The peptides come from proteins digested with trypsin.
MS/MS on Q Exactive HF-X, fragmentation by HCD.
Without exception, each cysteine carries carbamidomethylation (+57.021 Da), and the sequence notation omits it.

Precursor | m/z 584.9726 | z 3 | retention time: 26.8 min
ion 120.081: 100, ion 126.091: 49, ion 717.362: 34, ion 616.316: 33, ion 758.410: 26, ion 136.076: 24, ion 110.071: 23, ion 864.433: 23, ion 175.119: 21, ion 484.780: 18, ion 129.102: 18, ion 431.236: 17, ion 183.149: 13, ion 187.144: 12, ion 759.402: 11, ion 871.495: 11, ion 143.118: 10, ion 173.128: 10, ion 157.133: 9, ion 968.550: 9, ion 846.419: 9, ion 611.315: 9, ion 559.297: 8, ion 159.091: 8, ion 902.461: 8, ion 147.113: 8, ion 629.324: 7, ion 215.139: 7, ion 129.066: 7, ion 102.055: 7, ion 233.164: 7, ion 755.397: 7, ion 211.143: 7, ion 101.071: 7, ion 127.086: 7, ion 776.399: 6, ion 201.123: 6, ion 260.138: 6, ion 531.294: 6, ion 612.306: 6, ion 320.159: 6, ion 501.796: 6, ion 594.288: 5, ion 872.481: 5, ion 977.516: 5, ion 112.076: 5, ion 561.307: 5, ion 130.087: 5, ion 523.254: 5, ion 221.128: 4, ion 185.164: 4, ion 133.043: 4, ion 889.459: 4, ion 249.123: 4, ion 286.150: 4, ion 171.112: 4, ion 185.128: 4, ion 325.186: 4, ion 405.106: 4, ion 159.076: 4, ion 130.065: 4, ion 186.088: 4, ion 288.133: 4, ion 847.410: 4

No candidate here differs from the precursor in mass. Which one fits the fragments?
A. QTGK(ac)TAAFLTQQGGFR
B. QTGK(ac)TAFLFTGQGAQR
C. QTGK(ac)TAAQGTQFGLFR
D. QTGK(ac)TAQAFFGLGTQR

The answer is QTGK(ac)TAFLFTGQGAQR, option B. Compare the matched b and y ions: 3 for A, 9 for B, 2 for C and 2 for D.

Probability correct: 0.99
Matched peaks: [(101.071, "a1"), (120.081, "imm(F)"), (126.091, "imm(K(ac)-17)"), (129.066, "int(GA)"), (143.118, "imm(K(ac))"), (159.076, "int(TG)"), (175.119, "y1"), (186.088, "int(GQ)"), (221.128, "int(FT-28)"), (249.123, "int(FT)"), (286.150, "y2-17"), (320.159, "int(TAF)"), (431.236, "y4"), (559.297, "y5"), (611.315, "b6-18"), (616.316, "y6"), (629.324, "b6"), (717.362, "y7"), (776.399, "b7"), (846.419, "y8-18"), (847.410, "y8-17"), (864.433, "y8"), (977.516, "y9")]